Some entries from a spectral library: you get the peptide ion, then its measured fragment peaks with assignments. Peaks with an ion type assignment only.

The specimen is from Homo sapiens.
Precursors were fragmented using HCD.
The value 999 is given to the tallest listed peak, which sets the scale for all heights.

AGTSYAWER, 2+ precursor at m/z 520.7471
129.067 66 b2
136.077 135 imm. Y
158.094 39 y1-NH3
159.078 69 int(GT)
159.093 66 imm. W
175.120 332 y1
212.105 63 b3-H2O
223.109 87 int(SY-CO)
230.114 51 b3
251.104 35 int(SY)
258.127 57 int(AW)
287.137 70 y2-NH3
288.137 52 int(WE-CO)
299.137 73 b4-H2O
304.164 135 y2
316.132 94 int(WE)
447.712 128 y7-H2O^2
462.203 44 b5-H2O
473.217 59 y3-NH3
476.223 137 y8-H2O^2
490.245 510 y3
544.255 36 y4-NH3
561.283 999 y4
724.347 698 y5
793.372 44 y6-H2O
811.379 430 y6
912.431 39 y7
969.446 40 y8
Assignment confidence: 99%